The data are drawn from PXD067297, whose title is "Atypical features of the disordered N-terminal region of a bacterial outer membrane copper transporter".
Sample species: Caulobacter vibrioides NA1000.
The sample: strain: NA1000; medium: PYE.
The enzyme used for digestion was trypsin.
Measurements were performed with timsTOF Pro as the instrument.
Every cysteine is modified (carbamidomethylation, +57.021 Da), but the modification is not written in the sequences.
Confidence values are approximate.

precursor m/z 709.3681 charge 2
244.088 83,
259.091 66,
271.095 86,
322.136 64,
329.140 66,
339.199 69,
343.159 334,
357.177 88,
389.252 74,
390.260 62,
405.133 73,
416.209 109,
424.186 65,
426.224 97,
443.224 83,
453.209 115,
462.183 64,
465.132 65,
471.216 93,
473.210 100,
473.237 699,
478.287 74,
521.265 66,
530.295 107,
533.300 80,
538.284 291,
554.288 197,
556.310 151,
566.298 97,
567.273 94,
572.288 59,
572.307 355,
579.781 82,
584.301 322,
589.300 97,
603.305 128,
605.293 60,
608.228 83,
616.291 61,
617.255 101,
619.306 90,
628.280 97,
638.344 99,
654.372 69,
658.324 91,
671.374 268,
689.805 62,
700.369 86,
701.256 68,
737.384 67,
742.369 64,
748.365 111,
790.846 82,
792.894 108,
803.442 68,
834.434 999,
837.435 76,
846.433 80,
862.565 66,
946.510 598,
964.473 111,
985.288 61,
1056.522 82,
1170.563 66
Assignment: GGLDQIYVVGPDGK (confidence 0.99)
Modified residues: none | Molecular formula: C63H100N16O21 | Explained intensity: 52% | Backbone bonds with an ion: 7 of 13 | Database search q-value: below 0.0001 | Peptide ends: one end was not made by the enzyme | Residues whose order the peaks leave open: G1-D4, P11-K14
Annotation:
244.088 83 = ?,
259.091 66 = ?,
271.095 86 = ?,
322.136 64 = ?,
329.140 66 = ?,
339.199 69 = ?,
343.159 334 = b4,
357.177 88 = internal LDQ,
389.252 74 = ?,
390.260 62 = ?,
405.133 73 = ?,
416.209 109 = y4,
424.186 65 = ?,
426.224 97 = ?,
443.224 83 = a5,
453.209 115 = b5-H2O,
462.183 64 = ?,
465.132 65 = ?,
471.216 93 = b5,
473.210 100 = ?,
473.237 699 = y5,
478.287 74 = ?,
521.265 66 = ?,
530.295 107 = ?,
533.300 80 = ?,
538.284 291 = y10^2,
554.288 197 = y6-H2O,
556.310 151 = a6,
566.298 97 = b6-H2O,
567.273 94 = b6-NH3,
572.288 59 = ?,
572.307 355 = y6,
579.781 82 = ?,
584.301 322 = b6,
589.300 97 = ?,
603.305 128 = ?,
605.293 60 = ?,
608.228 83 = ?,
616.291 61 = ?,
617.255 101 = ?,
619.306 90 = ?,
628.280 97 = ?,
638.344 99 = ?,
654.372 69 = ?,
658.324 91 = ?,
671.374 268 = y7,
689.805 62 = ?,
700.369 86 = precursor-H2O^2,
701.256 68 = ?,
737.384 67 = ?,
742.369 64 = ?,
748.365 111 = ?,
790.846 82 = ?,
792.894 108 = ?,
803.442 68 = ?,
834.434 999 = y8,
837.435 76 = ?,
846.433 80 = b8,
862.565 66 = ?,
946.510 598 = ?,
964.473 111 = ?,
985.288 61 = ?,
1056.522 82 = ?,
1170.563 66 = ?